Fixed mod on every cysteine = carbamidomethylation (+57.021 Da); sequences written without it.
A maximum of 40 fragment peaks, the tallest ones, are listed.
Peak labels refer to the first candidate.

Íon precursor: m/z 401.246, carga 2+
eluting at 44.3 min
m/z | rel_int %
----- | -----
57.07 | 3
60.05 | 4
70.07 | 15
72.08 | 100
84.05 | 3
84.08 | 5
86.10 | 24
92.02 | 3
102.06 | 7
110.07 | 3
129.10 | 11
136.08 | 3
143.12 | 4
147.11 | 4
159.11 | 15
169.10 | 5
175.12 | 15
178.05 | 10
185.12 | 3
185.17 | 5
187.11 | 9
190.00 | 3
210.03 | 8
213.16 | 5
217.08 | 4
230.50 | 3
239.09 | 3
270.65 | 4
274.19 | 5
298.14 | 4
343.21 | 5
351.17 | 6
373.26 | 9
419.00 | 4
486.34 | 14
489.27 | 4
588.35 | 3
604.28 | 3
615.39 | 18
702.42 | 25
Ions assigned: y1 at 175.12 | y2 at 274.19 | y3 at 373.26 | y4 at 486.34 | y5 at 615.39 | y6 at 702.42 | b2 at 187.11 | b2-18 at 169.10 | b3-18 at 298.14 | a2 at 159.11 | internal LV-28 at 185.17 | internal LV at 213.16 | internal SE at 217.08 | Imm-S at 60.05 | Imm-V at 72.08 | Imm-E-18 at 84.05 | Imm-L/I at 86.10 | Imm-E at 102.06
What it could be:
- VSELVVR (very high)
Chemical formula: C35H64N10O11
Backbone bonds with an ion: 6 of 6
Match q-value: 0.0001
Neutral mass: 800.477 Da
Order not fixed by the main ion series: none

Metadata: Protease used: trypsin. Instrument | Q Exactive.